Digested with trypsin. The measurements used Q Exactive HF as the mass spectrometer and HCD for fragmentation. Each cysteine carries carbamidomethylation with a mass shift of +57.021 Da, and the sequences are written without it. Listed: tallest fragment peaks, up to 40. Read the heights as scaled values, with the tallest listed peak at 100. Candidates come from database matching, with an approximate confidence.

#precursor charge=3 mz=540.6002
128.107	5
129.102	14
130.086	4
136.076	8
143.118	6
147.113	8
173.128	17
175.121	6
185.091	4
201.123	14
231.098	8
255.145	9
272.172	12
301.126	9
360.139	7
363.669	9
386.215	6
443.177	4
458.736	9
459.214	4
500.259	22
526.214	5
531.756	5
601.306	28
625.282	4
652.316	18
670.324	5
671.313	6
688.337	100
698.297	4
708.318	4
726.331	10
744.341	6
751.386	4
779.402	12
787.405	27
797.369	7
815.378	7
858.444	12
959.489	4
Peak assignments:
y1: 175.121
y2: 272.172
y3: 386.215
y4: 500.259
y5: 601.306
y6: 688.337
y7: 787.405
y8: 858.444
y9: 959.489
b2: 201.123
y2-NH3: 255.145
y6-H2O: 670.324
y6-NH3: 671.313
b7-H2O: 744.341
b8-H2O: 815.378
a2: 173.128
int(TE): 231.098
int(TEE): 360.139
Call: VTEETTTAVSTNNPR
Est. probability: 99%
Other possibilities: none in contention
Modified residues: none; Elemental formula: C65H110N20O28; Intensity explained: 65%; Backbone bonds with an ion: 10 of 14; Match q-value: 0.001; Order not shown by the fragments: V1-T2, E3-T6